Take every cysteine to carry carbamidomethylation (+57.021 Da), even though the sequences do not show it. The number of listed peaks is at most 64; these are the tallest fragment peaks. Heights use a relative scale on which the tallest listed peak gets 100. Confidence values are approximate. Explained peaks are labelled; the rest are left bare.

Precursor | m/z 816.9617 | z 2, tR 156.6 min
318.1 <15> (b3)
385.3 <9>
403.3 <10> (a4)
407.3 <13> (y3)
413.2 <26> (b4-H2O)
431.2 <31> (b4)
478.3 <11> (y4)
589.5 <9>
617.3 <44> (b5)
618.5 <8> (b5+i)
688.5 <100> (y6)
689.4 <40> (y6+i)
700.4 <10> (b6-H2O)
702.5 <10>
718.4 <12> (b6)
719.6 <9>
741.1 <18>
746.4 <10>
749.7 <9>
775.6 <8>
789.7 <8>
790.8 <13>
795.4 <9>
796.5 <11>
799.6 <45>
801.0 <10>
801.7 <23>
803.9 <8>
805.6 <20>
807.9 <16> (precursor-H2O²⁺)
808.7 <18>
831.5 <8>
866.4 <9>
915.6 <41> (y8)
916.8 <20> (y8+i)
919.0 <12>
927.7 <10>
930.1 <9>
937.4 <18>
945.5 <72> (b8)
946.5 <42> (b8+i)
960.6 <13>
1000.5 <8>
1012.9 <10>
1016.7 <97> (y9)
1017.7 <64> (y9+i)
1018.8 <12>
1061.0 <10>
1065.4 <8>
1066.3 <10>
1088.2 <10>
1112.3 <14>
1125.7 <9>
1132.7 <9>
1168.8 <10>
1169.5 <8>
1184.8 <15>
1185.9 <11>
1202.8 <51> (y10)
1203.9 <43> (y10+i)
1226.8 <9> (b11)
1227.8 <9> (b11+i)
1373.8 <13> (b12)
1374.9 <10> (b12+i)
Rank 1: [Delta:H(2)C(2)]-FGSLWTNIPLAFLK, 90%
PTMs: an acetaldehyde adduct on the N-terminus | Mass error: +0.8 ppm | Explained intensity: 63% | Cleavages seen: 8 of 13

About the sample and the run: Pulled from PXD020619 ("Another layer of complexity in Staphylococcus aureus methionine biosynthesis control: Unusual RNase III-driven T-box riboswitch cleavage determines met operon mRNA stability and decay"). The biological source of the sample is Staphylococcus aureus subsp. aureus str. Newman. The digesting enzyme was trypsin. Ions fragmented via CID. Fragment tolerance: 0.5 m/z.